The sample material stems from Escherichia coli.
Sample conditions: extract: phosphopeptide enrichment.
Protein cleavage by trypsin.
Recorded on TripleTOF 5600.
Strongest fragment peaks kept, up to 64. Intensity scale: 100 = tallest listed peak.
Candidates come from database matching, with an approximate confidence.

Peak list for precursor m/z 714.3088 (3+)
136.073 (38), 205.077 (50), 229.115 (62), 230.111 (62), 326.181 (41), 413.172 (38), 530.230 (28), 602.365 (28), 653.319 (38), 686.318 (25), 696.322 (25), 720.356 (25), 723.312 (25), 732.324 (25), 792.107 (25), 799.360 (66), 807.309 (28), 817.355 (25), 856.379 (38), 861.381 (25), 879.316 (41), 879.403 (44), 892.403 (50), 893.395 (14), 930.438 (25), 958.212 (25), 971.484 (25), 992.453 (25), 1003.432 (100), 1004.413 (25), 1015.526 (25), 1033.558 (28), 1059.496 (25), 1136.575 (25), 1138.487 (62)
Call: LDTWFSEMQPVEETQDGE
Probability: 0.60
Other contenders: none
Ions assigned: 229.115 -> b2, 732.324 -> b6-H2O, 807.309 -> y7, 861.381 -> b7-H2O, 879.403 -> b7, 1003.432 -> y9, 1138.487 -> b9